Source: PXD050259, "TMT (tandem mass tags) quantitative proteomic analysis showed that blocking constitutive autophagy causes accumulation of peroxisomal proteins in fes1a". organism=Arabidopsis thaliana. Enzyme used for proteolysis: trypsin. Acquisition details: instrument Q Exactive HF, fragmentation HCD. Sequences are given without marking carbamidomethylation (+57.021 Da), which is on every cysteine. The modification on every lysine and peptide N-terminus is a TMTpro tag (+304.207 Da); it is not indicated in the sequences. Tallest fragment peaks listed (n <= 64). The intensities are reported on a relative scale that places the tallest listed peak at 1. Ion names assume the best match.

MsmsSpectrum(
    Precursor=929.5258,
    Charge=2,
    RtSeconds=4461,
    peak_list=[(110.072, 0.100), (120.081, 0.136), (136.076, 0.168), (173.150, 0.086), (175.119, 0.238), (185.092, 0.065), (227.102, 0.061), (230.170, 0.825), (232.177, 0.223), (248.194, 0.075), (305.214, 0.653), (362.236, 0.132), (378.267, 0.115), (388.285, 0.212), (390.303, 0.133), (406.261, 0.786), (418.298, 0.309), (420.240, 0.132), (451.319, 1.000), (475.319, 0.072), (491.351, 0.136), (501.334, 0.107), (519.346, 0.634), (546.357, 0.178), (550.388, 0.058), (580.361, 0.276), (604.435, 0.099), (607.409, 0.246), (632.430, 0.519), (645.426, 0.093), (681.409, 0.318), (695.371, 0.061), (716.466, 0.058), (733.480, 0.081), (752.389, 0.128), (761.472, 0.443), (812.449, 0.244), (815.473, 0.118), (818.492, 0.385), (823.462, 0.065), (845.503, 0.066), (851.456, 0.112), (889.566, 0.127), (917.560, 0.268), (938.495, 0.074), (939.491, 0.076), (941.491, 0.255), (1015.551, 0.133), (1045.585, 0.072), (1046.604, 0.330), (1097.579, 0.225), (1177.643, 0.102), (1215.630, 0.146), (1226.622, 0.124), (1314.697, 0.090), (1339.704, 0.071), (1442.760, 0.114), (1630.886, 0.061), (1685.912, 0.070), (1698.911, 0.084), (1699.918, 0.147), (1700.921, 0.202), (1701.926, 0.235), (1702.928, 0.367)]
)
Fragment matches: 451.319 -> y1, 580.361 -> y2, 681.409 -> y3, 812.449 -> y4, 941.491 -> y5, 1097.579 -> y7, 1226.622 -> y8, 1339.704 -> y9, 406.261 -> b1, 519.346 -> b2, 632.430 -> b3, 761.472 -> b4, 818.492 -> b5, 917.560 -> b6, 1046.604 -> b7, 1177.643 -> b8, 501.334 -> b2-H2O, 378.267 -> a1, 491.351 -> a2, 604.435 -> a3, 733.480 -> a4, 889.566 -> a6, 305.214 -> whole tag
First choice: TLLEGVEMTEK
ID confidence: very high
Mods: only the fixed ones; Elemental formula: C69[13C]14H142N14[15N]4O26S; Intensity explained: 55%; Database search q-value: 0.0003
Apparently also in the isolation window: DFQGVSPSSFDGNGNYSIGVK, 3+, precursor 928.48. Ions: 550.388 -> y2, 607.409 -> y3, 695.371 -> b3, 752.389 -> b4, 851.456 -> b5